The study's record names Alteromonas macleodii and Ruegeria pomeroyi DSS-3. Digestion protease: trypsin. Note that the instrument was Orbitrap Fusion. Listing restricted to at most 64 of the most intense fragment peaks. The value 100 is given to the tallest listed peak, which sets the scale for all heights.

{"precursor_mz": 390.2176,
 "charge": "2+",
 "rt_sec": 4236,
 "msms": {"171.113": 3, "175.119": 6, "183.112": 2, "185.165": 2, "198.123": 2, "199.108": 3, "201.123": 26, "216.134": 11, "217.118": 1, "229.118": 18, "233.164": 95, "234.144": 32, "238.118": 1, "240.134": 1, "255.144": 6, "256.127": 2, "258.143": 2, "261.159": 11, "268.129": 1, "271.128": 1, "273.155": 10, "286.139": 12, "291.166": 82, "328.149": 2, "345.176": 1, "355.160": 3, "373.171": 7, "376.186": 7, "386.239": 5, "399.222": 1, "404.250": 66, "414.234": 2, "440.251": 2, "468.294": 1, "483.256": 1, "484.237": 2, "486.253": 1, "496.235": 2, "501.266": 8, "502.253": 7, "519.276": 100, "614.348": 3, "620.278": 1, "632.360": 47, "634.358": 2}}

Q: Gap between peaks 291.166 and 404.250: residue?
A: With a residue mass of 113.084, leucine or isoleucine (L/I) matches the gap of 113.084.

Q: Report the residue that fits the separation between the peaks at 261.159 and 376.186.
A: The peaks are 115.027 apart, matching aspartate (D) with residue mass 115.027.

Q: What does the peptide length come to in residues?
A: 7 residues in total.

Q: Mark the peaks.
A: y2 (234.144) | y3 (291.166) | y4 (404.250) | y5 (519.276) | y6 (632.360) | b2 (261.159) | b3 (376.186) | y2-H2O (216.134) | y2-NH3 (217.118) | y3-H2O (273.155) | y4-H2O (386.239) | y5-H2O (501.266) | y5-NH3 (502.253) | y6-H2O (614.348) | a2 (233.164) | int IG (171.113) | int LD-CO (201.123) | int LD (229.118) | int IGS-H2O (240.134) | int IGS (258.143) | int DIG (286.139) | int DIGS (373.171) | int LDIG (399.222)

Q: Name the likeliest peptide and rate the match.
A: FLDIGSK (confidence 99%)

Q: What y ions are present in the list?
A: y2, y3, y4, y5 and y6.